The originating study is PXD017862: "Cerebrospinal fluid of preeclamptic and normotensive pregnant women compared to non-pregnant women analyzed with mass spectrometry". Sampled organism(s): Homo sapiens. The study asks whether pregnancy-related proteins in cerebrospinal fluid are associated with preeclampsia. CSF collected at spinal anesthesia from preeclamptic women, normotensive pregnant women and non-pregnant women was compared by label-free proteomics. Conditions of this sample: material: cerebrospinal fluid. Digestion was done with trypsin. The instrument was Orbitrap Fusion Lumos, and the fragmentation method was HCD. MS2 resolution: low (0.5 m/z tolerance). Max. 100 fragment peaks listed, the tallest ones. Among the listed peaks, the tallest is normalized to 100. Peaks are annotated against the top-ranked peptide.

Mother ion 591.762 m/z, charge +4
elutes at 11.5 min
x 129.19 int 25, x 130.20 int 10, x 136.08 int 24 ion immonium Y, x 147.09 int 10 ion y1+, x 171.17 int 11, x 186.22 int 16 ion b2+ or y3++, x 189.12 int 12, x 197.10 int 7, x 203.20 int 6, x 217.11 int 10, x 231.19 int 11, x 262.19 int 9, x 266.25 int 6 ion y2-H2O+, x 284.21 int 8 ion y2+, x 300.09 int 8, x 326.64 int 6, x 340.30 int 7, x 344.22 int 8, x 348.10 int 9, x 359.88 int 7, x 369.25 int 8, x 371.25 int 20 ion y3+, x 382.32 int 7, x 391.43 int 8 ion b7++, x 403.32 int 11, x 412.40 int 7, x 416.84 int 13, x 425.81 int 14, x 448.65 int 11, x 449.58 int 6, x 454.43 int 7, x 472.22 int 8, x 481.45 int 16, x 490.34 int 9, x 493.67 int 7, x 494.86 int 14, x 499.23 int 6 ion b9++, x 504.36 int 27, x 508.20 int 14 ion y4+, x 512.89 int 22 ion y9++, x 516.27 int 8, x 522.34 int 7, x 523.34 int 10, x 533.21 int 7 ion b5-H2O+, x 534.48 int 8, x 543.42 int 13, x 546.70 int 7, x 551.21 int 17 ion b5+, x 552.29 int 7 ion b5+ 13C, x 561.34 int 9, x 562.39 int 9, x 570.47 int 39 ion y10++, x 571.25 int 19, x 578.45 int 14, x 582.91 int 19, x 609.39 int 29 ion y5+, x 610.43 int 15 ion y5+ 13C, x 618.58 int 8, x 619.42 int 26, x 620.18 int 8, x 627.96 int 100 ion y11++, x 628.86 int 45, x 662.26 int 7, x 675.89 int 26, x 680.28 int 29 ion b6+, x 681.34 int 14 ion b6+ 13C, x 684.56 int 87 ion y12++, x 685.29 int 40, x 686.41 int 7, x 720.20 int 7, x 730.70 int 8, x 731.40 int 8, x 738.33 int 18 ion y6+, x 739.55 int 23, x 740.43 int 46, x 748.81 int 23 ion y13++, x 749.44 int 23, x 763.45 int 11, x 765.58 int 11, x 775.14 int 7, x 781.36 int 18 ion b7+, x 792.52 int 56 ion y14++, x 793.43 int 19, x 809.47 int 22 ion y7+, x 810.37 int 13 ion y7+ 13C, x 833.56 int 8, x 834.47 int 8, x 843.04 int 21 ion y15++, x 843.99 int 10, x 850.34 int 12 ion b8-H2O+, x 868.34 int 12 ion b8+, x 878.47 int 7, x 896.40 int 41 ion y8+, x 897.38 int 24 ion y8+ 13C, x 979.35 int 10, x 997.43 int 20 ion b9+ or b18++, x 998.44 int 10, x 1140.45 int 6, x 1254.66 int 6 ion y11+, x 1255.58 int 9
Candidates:
  GKDSYETSQ(deam)LDDQSAETHSHK | 0.90
  GKDSYETSQLDDQ(deam)SAETHSHK | 0.05
Formula: C96H146N28O42
Calculated monoisotopic mass: 2363.0149 Da
Backbone bonds with an ion: 16 of 20
Precursor neutral mass: 2363.019 Da
Residues the ladder does not order: G1-Y5